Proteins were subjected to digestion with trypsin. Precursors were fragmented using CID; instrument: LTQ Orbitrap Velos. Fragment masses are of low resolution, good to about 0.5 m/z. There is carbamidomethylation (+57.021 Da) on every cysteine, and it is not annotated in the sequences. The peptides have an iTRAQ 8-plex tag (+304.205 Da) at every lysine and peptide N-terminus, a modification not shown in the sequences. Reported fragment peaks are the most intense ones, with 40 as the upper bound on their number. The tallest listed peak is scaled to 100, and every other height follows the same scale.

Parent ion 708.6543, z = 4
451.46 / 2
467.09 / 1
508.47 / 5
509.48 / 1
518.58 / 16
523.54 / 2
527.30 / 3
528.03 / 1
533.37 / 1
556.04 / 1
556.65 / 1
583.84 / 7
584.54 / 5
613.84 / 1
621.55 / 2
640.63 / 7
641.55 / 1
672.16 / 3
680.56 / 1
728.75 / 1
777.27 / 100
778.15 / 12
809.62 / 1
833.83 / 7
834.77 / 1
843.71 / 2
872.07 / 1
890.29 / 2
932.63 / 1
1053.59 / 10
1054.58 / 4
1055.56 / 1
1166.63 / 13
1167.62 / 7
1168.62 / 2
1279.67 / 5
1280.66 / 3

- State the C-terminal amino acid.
  K (lysine).

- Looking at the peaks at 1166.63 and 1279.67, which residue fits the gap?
  The gap equals 113.04 and corresponds to leucine or isoleucine (L/I), which has a residue mass of 113.08.

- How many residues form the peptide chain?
  Residues: 16.

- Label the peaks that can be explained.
  y8 2+ = 777.27, b7 = 1166.63, b6 = 1053.59, b7 13C = 1167.62, b8 2+ = 640.63, y9 2+ = 833.83, b8 = 1279.67, y2 = 508.47, b6 13C = 1054.58, y6 2+ = 672.16, b8 13C = 1280.66, y3 = 621.55, y2 13C = 509.48

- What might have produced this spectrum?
  1) DLFEDELIPLCEKIGK, 0.99